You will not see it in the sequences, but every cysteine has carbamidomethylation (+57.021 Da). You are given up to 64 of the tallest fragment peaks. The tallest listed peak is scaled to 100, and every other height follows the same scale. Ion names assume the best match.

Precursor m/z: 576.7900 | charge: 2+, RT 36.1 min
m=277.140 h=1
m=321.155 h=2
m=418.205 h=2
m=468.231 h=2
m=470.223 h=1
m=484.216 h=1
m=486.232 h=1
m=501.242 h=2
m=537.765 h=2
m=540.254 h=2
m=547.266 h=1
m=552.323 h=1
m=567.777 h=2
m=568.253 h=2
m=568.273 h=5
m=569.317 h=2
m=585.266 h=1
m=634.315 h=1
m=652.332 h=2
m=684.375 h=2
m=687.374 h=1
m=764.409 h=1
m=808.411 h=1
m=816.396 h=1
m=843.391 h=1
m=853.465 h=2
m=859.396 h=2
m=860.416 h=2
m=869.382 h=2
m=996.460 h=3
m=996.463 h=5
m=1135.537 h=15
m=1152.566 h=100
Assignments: 501.242 [y3 +YYR], 859.396 [y6 +WAT], 996.463 [y7 +H], 652.332 [b5], 321.155 [y2-17], 484.216 [y3-17], 585.266 [y4-17], 277.140 [b2-17], 634.315 [b5-18], 567.777 [prec-18^2+], 568.273 [prec-17^2+], 1152.566 [prec]
Call: RHWATYYR (80%)

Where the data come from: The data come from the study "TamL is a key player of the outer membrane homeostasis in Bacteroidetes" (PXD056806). Biological source: Flavobacterium johnsoniae. Conditions of this sample: medium: CYE medium. The protease used was trypsin. The measurements were made on timsTOF Pro.